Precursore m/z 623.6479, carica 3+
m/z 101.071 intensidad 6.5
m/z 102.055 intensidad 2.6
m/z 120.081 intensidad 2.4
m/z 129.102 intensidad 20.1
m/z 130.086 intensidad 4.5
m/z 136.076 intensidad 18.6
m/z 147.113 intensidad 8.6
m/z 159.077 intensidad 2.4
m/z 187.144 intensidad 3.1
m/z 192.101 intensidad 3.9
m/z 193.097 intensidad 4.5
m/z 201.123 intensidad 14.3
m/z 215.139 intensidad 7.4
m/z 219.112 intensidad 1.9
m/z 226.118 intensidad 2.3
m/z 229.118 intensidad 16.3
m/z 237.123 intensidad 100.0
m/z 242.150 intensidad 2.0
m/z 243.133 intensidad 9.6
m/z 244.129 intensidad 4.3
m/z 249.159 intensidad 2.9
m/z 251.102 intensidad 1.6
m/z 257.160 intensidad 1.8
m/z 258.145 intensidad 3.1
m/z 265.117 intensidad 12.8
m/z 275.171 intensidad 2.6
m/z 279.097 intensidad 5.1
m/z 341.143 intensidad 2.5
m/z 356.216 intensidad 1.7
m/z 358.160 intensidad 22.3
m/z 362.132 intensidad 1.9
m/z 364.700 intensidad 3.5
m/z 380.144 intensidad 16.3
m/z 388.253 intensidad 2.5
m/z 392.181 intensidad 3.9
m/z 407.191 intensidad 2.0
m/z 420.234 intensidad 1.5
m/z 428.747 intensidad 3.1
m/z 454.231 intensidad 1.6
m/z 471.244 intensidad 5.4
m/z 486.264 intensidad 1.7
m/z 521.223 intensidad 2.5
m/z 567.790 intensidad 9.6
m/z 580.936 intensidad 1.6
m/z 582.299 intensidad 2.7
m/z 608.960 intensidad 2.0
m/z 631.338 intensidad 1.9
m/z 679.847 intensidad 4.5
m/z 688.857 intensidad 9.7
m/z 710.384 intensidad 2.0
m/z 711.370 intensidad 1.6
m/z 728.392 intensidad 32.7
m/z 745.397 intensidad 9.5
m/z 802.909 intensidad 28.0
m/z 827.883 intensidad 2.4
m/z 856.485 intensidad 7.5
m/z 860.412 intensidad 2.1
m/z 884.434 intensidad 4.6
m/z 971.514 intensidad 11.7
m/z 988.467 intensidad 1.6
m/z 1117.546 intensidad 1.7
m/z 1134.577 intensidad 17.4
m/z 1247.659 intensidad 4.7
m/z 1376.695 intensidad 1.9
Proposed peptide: TYDLEIYDKPGGELQK 0.99
Modifications: none
Elemental formula: C84H129N19O29
Calculated mass: 1867.9204 Da
Share of listed intensity explained: 93%
Cleavages seen: 13 of 15
What each peak is: y1 = 147.113, y2 = 275.171, y3 = 388.253, y6 = 631.338, y7 = 728.392, y7(2+) = 364.700, y8 = 856.485, y8(2+) = 428.747, y9 = 971.514, y9(2+) = 486.264, y10 = 1134.577, y10(2+) = 567.790, y11 = 1247.659, y12 = 1376.695, y12(2+) = 688.857, y13(2+) = 745.397, y14(2+) = 802.909, y15(2+) = 884.434, b2 = 265.117, b3 = 380.144, y1-H2O = 129.102, y1-NH3 = 130.086, y2-H2O = 257.160, y2-NH3 = 258.145, y7-H2O = 710.384, y7-NH3 = 711.370, y8-NH3(2+) = 420.234, y10-NH3 = 1117.546, y12-H2O(2+) = 679.847, b3-H2O = 362.132, a2 = 237.123, int. DL-CO = 201.123, int. LE-CO = 215.139, int. DL = 229.118, int. LQ = 242.150, int. LE = 243.133, int. DK = 244.129, int. YD-CO = 251.102, int. YD = 279.097, int. PGGE = 341.143, int. LEI = 356.216, int. DLE = 358.160, int. YDL = 392.181, int. YDK = 407.191, int. PGGEL = 454.231, int. DLEI = 471.244, int. YDLE = 521.223, Q immonium = 101.071, E immonium = 102.055, Y immonium = 136.076

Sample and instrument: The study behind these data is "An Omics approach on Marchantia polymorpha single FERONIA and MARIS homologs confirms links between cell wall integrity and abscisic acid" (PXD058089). The sample material stems from Marchantia polymorpha. The peptides come from proteins digested with trypsin. Instrument: Q Exactive Plus; fragmentation: HCD.